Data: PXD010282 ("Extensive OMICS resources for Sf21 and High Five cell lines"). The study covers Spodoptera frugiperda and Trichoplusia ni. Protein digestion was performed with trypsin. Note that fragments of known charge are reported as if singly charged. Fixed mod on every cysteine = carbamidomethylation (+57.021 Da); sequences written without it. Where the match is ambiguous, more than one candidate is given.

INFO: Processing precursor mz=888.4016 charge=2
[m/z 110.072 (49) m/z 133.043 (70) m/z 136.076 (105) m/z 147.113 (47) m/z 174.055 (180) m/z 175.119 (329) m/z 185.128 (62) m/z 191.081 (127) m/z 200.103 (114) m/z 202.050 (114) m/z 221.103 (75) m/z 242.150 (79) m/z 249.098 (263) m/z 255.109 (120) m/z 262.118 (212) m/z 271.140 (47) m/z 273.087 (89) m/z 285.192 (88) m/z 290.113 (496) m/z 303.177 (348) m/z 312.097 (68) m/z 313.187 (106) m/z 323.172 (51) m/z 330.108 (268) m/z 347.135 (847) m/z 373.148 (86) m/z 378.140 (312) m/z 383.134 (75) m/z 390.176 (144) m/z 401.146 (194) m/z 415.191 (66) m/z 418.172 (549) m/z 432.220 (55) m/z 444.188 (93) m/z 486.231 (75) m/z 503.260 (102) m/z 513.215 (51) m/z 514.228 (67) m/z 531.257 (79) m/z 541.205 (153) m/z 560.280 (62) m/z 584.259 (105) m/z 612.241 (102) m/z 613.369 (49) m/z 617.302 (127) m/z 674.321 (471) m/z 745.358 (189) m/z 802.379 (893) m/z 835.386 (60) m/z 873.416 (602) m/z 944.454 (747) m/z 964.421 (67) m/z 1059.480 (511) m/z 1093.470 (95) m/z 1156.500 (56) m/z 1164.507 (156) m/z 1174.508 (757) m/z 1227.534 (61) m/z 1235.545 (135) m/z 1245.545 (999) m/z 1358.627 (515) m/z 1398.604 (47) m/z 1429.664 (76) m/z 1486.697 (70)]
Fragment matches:
y1: 175.12
y3: 303.18
y4: 432.22
y5: 503.26
y6: 560.28
y7: 617.30
y8: 674.32
y9: 745.36
y10: 802.38
y11: 873.42
y12: 944.45
y13: 1059.48
y14: 1174.51
y15: 1245.55
y16: 1358.63
y17: 1429.66
y18: 1486.70
b2: 290.11
b3: 347.14
b4: 418.17
b5: 531.26
y4-NH3: 415.19
y5-NH3: 486.23
y14-H2O: 1156.50
y15-H2O: 1227.53
a1: 191.08
a2: 262.12
a4: 390.18
internal-AL: 185.13
internal-AGA: 200.10
internal-GAL: 242.15
internal-AAGA: 271.14
internal-AGAL: 313.19
First choice: W(+31.99)AGALADDAAGAGGGAEGAR (confidence 90%)
Modified residues: dioxidation on W1
Elemental formula: C72H110N24O29
Theoretical neutral mass: 1774.7871 Da
Matched intensity: 74%
Protein match: SFRICE_030091 (SFRICE_030091, A0A2H1V2V3)
Protein's organism: Spodoptera frugiperda
Neutral mass: 1774.789 Da